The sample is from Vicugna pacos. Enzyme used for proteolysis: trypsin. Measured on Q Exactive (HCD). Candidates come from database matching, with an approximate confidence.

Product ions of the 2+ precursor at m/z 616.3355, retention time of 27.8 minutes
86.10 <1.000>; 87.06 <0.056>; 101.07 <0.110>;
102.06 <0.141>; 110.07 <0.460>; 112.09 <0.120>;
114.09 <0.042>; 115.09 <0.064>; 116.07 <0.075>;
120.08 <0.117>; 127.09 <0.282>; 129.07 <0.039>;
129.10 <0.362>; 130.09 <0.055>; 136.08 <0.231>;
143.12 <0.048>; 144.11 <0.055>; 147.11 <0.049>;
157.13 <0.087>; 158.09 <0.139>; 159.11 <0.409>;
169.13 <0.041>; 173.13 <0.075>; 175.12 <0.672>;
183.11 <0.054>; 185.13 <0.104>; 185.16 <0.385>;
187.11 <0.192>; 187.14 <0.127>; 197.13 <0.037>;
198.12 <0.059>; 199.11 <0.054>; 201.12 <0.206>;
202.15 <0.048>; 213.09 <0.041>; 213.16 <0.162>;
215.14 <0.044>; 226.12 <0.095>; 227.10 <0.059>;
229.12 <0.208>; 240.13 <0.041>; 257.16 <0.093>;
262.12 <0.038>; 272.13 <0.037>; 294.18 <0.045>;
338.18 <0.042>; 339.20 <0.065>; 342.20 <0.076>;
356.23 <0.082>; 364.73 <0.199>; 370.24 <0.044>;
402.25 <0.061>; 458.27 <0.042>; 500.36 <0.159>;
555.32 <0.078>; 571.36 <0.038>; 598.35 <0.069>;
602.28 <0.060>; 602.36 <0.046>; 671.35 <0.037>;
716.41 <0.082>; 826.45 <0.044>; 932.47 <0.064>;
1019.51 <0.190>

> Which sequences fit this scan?
VLSSENTVLNR
Estimated probability: 99%

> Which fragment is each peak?
86.10: imm. L/I
87.06: imm. N
102.06: imm. E
112.09: imm. R-NH3
158.09: y1-NH3
175.12: y1
185.16: a2
213.16: b2
272.13: y2-NH3
402.25: y3
602.36: y5
716.41: y6
932.47: y8
1019.51: y9

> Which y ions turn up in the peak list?
y1, y3, y5, y6, y8 and y9.

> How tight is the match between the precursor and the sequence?
Computed m/z 616.3357, giving -0.3 ppm error.

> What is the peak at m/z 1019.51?
The ion y9 gives the peak at m/z 1019.51; it corresponds to the last 9 residues (SSENTVLNR), charge 1+.

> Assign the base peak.
The ion observed at m/z 86.10 is imm. L/I. It represents the immonium ion of leucine or isoleucine.